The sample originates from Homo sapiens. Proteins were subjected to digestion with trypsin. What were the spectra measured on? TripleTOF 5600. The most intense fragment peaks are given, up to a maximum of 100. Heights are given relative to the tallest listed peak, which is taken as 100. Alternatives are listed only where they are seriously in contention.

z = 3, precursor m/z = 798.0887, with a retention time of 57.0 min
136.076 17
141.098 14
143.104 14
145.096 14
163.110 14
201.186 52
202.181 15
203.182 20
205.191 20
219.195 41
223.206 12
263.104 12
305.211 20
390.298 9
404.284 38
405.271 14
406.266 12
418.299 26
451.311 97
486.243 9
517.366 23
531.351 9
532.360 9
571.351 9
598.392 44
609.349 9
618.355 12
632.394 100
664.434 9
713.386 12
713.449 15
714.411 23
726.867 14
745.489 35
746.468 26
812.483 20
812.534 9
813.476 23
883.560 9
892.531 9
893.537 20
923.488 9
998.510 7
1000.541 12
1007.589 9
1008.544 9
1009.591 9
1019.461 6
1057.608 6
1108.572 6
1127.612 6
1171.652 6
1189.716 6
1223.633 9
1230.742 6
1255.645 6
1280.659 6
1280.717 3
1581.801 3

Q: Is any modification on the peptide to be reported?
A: Reportable modification: yes; an iTRAQ 8-plex tag on the N-terminus and an iTRAQ 8-plex tag on K16.

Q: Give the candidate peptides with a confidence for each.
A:
* (itraq8)-VIDIFDTDGNGEVDFK(itraq8)	99%

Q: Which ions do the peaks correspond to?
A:
632.394	b3
451.311	y1
598.392	y2
404.284	b1
745.489	b4
517.366	b2
812.483	y4
305.211	cleaved tag
892.531	b5
1007.589	b6
1223.633	b8
1280.659	b9

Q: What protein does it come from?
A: Calcineurin subunit B type 1 (PPP3R1, P63098), residues 58 to 73.

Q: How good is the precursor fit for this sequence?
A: That is an error of +1.0 ppm, since the calculated m/z is 798.0879.

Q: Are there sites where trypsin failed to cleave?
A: Zero missed sites.